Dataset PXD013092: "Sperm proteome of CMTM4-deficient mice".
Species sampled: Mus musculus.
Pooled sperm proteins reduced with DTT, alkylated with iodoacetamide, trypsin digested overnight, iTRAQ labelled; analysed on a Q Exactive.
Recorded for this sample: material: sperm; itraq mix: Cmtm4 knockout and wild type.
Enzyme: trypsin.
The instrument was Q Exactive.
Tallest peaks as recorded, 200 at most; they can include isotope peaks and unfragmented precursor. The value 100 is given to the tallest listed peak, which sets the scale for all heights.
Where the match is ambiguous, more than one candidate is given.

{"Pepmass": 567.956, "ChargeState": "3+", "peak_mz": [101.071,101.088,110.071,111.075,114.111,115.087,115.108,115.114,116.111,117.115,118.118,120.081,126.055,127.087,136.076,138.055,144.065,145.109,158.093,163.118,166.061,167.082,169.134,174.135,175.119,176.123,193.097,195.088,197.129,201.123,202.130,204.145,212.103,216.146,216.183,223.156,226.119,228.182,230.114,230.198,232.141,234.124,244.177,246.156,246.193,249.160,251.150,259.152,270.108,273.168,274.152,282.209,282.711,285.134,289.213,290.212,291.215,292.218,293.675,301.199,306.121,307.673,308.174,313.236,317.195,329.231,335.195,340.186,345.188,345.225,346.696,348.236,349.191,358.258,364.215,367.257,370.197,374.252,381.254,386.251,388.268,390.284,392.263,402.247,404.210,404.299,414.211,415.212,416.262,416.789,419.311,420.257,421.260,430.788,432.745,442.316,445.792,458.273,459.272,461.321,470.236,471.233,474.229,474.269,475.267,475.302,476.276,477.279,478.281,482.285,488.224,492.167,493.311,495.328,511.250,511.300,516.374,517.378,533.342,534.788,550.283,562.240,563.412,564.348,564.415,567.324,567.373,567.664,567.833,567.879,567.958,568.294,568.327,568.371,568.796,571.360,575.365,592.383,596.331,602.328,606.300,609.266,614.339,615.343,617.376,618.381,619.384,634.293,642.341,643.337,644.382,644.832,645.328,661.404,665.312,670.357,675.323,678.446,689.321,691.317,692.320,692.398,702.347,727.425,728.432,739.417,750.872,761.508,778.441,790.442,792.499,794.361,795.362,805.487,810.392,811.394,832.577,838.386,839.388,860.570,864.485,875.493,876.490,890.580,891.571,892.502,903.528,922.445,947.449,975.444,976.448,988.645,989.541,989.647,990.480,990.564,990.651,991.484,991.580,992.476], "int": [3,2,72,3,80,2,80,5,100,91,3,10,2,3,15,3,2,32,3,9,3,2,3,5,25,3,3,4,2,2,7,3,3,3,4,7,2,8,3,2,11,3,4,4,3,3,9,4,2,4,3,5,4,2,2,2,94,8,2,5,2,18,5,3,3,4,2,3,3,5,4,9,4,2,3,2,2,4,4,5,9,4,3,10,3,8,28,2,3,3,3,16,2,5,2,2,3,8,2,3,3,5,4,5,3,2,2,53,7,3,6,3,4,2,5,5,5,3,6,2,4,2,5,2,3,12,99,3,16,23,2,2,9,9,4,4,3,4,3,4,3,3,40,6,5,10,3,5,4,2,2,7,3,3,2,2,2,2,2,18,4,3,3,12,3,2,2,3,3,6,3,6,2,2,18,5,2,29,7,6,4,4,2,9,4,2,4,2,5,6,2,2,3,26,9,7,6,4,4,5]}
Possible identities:
* [iTRAQ4plex]-GPN[Deamidated]GYGFHLHGEK[iTRAQ4plex], very high, 98%
Modified residues: an iTRAQ 4-plex tag on the N-terminus, deamidation on N3 and an iTRAQ 4-plex tag on K13 | Matched intensity: 58% | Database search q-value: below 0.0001 | Neutral mass: 1700.846 Da
Fragment matches: 110.071 is H immonium | 111.075 is H immonium iso1 | 114.111 is reporter ion | 115.108 is reporter ion | 115.114 is reporter ion | 116.111 is reporter ion | 117.115 is reporter ion | 118.118 is reporter ion iso1 | 120.081 is F immonium | 136.076 is Y immonium | 145.109 is tag ion | 174.135 is a1 | 195.088 is internal-HG | 202.130 is b1 | 223.156 is internal-HL-CO | 251.150 is internal-HL | 270.108 is internal-PN[Deamidated]G | 285.134 is internal-FH | 291.215 is y1 | 292.218 is y1 iso1 | 307.673 is y4²⁺ | 308.174 is internal-LHG | 364.215 is y5²⁺ | 402.247 is y2-H2O | 414.211 is b3 | 415.212 is b3 iso1 | 420.257 is y2 | 421.260 is y2 iso1 | 432.745 is y6²⁺ | 459.272 is y3-H2O | 471.233 is b4 | 477.279 is y3 | 478.281 is y3 iso1 | 488.224 is b8²⁺ | 534.788 is y8²⁺ | 567.958 is parent³⁺ | 568.294 is parent³⁺ iso1 | 596.331 is y4-H2O | 606.300 is a5 | 614.339 is y4 | 615.343 is y4 iso1 | 634.293 is b5 | 644.832 is y10²⁺ | 645.328 is y10²⁺ iso1 | 691.317 is b6 | 692.320 is b6 iso1 | 702.347 is y11²⁺ | 727.425 is y5 | 728.432 is y5 iso1 | 750.872 is y12²⁺ | 810.392 is a7 | 811.394 is a7 iso1 | 838.386 is b7 | 839.388 is b7 iso1 | 864.485 is y6 | 947.449 is a8 | 975.444 is b8 | 976.448 is b8 iso1